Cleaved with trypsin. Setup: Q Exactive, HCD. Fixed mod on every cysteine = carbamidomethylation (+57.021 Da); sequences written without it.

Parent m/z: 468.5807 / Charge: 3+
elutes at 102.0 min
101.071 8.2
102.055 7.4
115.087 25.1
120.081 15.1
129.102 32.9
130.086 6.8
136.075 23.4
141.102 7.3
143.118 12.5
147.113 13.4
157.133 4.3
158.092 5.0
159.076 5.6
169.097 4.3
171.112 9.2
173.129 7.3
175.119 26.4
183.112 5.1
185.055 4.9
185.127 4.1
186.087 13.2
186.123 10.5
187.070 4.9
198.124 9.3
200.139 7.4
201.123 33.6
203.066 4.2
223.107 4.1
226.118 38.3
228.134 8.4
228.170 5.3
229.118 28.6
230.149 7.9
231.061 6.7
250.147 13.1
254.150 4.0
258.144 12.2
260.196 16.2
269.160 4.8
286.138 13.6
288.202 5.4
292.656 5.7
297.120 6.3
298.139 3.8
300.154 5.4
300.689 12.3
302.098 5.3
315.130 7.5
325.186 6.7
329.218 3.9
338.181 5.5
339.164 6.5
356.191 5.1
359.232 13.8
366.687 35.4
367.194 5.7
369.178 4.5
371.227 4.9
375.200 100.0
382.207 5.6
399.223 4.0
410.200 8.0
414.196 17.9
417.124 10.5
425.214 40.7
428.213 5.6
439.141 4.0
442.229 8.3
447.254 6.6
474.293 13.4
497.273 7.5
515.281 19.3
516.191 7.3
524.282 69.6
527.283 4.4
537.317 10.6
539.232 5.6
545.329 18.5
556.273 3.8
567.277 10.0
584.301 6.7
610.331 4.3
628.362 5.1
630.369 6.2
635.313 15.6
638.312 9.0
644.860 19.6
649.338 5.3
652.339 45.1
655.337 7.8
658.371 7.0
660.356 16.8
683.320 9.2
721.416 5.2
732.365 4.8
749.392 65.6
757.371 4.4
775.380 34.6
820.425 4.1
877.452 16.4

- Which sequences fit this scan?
  * VEANIGAPQVSYR (99%)

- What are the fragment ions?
    101.071 imm(Q)
  102.055 imm(E)
  136.075 imm(Y)
  141.102 internal-AP-28
  143.118 internal-IG-28
  158.092 y1-17
  169.097 internal-AP
  171.112 internal-IG
  175.119 y1
  186.087 internal-AN
  198.124 internal-PQ-28
  200.139 internal-NI-28
  201.123 a2
  226.118 internal-PQ
  228.134 internal-NI
  229.118 b2
  297.120 internal-EAN-18
  300.154 b3
  315.130 internal-EAN
  325.186 internal-PQV
  338.181 y2
  356.191 internal-ANIG
  366.687 y6-17^2
  375.200 y6^2
  414.196 b4
  425.214 y3
  428.213 internal-EANI
  524.282 y4
  527.283 b5
  567.277 b6-17
  584.301 b6
  635.313 y5-17
  638.312 b7-17
  652.339 y5
  655.337 b7
  732.365 y6-17
  749.392 y6
  820.425 y7
  877.452 y8
Further peaks fit a co-eluting peptide: TKVEGIDDADVLK, 3+, precursor 468.25. Ions: y1 147.113, b2 230.149, y2 260.196, b3 329.218, y4 474.293, b5 515.281, y5 545.329, b6 628.362, y6 660.356, y7 775.380